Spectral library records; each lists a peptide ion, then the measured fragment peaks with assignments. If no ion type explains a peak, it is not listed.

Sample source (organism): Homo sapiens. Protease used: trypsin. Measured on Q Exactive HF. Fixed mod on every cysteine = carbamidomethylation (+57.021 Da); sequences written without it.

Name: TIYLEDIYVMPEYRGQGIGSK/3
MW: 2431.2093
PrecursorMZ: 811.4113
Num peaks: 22
101.071 63 immonium Q
129.102 166 y1-H2O
136.076 526 immonium Y
147.113 54 y1
187.144 999 a2
215.139 390 b2
249.158 265 int. IY-CO
277.154 213 int. IY
291.165 75 y3
358.160 203 int. LED
378.203 158 b3
392.182 184 int. DIY
521.222 149 int. YLED
596.311 86 y11 2+
661.825 158 y12 2+
792.890 191 y14 2+
849.427 67 y15 2+
965.523 52 y9
971.465 48 y17 2+
1191.608 568 y11
1322.640 275 y12
1421.696 83 y13
How sure: 99%

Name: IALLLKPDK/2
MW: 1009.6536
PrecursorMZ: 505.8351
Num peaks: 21
129.102 795 y1-H2O
130.086 121 y1-NH3
147.113 202 y1
157.134 810 a2
185.128 999 b2
199.181 216 int. LL-CO
226.154 87 int. KP
227.176 291 int. LL
242.185 314 int. LK
298.212 537 b3
341.182 120 y3-H2O
357.231 98 y6 2+
359.192 884 y3
411.296 143 b4
413.775 200 y7 2+
449.292 136 y8 2+
487.288 322 y4
600.371 479 y5
713.455 440 y6
826.537 474 y7
897.579 295 y8
How sure: 99%

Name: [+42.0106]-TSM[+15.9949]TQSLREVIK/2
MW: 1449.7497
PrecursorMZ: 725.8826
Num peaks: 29
129.102 249 y1-H2O
130.086 277 y1-NH3
147.113 407 y1
213.087 128 b2-H2O
235.076 38 int. SM[+15.9949]
242.185 31 y2-H2O
260.196 262 y2
359.266 36 y3
360.122 77 b3-H2O
482.236 37 b8 2+
537.318 42 y9 2+
537.747 162 b9-H2O 2+
622.352 87 y11-CH4SO 2+
644.407 79 y5
654.351 104 y11 2+
693.882 999 p-CH4SO 2+
716.875 78 p-H2O 2+
757.494 39 y6
827.498 28 y7-NH3
844.521 161 y7
972.591 134 y8
1028.497 91 b9-CH4SO
1056.599 27 y9-NH3
1073.628 200 y9
1092.499 133 b9
1127.572 153 b10-CH4SO
1191.564 193 b10
1276.650 33 a11
1304.641 83 b11
How sure: 99%